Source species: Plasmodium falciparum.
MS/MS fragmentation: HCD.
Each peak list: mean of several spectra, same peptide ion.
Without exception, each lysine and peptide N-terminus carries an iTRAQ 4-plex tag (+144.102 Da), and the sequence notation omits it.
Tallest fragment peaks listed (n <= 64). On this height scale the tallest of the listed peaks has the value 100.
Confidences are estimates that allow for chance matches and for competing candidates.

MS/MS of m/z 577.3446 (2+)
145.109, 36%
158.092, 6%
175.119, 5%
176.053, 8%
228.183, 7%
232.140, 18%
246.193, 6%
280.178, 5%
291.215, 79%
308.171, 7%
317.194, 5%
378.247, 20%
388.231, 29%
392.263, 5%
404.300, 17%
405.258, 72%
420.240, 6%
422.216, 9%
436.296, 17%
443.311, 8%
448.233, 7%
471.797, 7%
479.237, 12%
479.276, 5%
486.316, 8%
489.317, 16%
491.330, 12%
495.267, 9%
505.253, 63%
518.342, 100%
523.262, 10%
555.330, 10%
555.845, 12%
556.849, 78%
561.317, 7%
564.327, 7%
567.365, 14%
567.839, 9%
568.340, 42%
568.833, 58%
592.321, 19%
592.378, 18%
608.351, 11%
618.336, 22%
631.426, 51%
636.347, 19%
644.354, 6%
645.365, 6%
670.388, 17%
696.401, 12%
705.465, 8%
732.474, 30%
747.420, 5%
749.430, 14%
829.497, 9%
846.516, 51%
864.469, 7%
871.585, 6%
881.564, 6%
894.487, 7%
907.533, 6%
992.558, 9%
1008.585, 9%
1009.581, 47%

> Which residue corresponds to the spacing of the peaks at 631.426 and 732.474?
Here the gap is 101.048, a match for threonine (T) with its residue mass of 101.048.

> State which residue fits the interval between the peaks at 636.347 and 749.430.
The gap is 113.083, which matches leucine or isoleucine (L/I), residue mass 113.084.

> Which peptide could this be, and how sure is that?
YNTLLNK
Est. probability: 0.99
Alternatives: -

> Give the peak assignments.
518.342 y3
291.215 y1
405.258 y2
505.253 b3-H2O
568.833 prec-NH3++
631.426 y4
846.516 y6
568.340 prec-H2O++
145.109 whole tag
732.474 y5
388.231 y2-NH3
618.336 b4-H2O
636.347 b4
749.430 b5
608.351 a4
523.262 b3
422.216 b2
829.497 y6-NH3
495.267 a3
308.171 b1
280.178 a1

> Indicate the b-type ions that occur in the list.
b1, b2, b3, b4 and b5.